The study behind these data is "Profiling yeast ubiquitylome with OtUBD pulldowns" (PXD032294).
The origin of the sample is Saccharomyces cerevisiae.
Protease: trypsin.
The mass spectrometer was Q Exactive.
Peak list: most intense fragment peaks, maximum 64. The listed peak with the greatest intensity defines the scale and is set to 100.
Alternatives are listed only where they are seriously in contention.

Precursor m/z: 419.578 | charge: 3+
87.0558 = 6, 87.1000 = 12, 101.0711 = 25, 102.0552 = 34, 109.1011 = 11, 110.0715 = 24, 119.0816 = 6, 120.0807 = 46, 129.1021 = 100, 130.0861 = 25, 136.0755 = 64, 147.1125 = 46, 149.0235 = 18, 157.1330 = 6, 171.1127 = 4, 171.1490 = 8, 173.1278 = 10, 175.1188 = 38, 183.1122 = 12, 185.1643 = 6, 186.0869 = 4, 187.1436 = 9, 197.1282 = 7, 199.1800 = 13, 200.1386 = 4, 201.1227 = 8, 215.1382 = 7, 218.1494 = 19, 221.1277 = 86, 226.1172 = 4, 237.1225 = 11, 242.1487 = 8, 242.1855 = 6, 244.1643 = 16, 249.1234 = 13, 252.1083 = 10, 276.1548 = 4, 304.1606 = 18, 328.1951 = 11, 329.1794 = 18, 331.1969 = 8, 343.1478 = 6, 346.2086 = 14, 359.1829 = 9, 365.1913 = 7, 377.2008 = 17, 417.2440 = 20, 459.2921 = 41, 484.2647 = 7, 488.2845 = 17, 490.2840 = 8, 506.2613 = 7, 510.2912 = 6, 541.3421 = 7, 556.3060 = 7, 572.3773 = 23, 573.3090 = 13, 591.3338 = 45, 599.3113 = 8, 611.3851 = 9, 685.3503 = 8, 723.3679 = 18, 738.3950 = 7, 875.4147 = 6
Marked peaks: 87.0558: Imm-N, 101.0711: Imm-Q, 102.0552: Imm-E, 129.1021: y1-H2O, 130.0861: y1-NH3, 147.1125: y1, 200.1386: y2-H2O, 201.1227: y2-NH3, 218.1494: y2, 242.1855: b2, 328.1951: y3-H2O, 329.1794: y3-NH3, 346.2086: y3, 459.2921: y4, 556.3060: b5, 572.3773: y5, 685.3503: b6
Match: LKANEELLQAK - 99%
Mods: none
Molecular formula: C55H97N15O18
Backbone bonds with an ion: 7 of 10
Source protein: MICOS complex subunit MIC60 (MIC60, P36112)
Stretches of unproven order: L1-K2, A3-E5